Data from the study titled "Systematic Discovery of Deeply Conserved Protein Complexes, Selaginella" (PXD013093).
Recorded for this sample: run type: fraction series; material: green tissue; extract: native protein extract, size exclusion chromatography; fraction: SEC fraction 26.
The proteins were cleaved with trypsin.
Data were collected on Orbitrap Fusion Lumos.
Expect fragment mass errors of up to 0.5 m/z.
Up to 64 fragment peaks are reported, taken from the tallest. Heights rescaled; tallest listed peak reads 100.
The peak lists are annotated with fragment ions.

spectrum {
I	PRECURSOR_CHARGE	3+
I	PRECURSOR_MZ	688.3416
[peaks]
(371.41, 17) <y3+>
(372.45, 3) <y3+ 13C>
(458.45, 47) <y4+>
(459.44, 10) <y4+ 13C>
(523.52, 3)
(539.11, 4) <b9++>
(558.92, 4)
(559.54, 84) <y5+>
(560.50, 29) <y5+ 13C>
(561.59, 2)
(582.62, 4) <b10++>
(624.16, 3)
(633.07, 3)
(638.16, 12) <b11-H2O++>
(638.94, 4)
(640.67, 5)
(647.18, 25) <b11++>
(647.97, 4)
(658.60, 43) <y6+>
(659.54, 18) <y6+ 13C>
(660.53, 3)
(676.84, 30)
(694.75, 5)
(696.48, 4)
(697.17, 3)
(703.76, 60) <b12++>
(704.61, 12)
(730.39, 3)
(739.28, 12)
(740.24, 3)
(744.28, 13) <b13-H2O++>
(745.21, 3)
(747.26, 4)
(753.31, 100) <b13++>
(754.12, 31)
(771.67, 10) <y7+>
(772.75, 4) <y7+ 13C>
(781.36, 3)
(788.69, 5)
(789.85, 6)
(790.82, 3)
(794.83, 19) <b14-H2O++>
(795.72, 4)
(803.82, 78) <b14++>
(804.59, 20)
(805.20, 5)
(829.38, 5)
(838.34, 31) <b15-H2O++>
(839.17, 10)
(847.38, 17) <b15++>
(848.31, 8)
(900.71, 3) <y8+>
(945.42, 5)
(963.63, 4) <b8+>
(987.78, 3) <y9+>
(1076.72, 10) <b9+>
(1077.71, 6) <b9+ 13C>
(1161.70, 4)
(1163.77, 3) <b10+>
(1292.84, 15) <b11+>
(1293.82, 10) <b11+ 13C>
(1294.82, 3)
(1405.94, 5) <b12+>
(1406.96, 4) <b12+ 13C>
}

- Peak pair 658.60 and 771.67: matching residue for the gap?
  Here the gap is 113.07, a match for leucine or isoleucine (L/I) with its residue mass of 113.08.

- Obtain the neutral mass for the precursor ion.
  Take the m/z, subtract 1.00728, multiply what remains by 3, and you get 2062.003 Da.

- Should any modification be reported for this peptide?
  No reportable modification.

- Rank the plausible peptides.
  DLYDHGFDISELVTSPVR - high

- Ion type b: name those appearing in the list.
  b8, b9, b10, b11, b12, b13, b14 and b15.

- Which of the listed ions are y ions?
  y3, y4, y5, y6, y7, y8 and y9.

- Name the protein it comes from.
  Lipoxygenase (SELMODRAFT_446634, D8ST60), residues 296 to 313 (shared; other genes: 1).